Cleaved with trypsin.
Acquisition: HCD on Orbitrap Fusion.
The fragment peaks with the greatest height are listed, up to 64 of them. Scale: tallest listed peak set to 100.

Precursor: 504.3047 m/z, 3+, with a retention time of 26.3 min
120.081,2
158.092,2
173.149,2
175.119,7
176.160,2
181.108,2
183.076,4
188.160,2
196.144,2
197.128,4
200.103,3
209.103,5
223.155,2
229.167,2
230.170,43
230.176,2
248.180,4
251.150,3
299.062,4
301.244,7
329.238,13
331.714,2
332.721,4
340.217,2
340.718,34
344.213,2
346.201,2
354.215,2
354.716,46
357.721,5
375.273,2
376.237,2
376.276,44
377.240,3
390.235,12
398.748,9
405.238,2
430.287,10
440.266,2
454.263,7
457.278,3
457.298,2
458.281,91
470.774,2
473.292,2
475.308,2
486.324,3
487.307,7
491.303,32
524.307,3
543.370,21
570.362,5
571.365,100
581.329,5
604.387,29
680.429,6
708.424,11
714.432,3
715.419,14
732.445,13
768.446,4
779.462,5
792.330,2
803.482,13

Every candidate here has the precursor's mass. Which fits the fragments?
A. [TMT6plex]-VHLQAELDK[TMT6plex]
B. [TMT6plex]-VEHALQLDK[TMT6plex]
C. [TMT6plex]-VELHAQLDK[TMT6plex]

C, peptide [TMT6plex]-VELHAQLDK[TMT6plex]. Ion types: b and y; matched: 5 for A, 9 for B and 14 for C.

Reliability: secure, 99%
Matched peaks:
y1 +K[TMT6plex]: 376.276
y2 +D: 491.303
y3 +L: 604.387
y4 +Q: 732.445
y5 +A: 803.482
y6²⁺ +H: 470.774
b1 +[TMT6plex]-V: 329.238
b2 +E: 458.281
b3 +L: 571.365
b4 +H: 708.424
b4²⁺: 354.716
b5 +A: 779.462
b5²⁺: 390.235
b6²⁺ +Q: 454.263
y2-H2O: 473.292
y4-H2O: 714.432
y4-NH3: 715.419
y4-H2O²⁺: 357.721
b2-H2O: 440.266
a1: 301.244
a2: 430.287
a3: 543.370
a4: 680.429
int(HA-CO): 181.108
int(AQ): 200.103
int(HA): 209.103
int(LH-CO): 223.155
int(LH): 251.150
whole tag: 230.170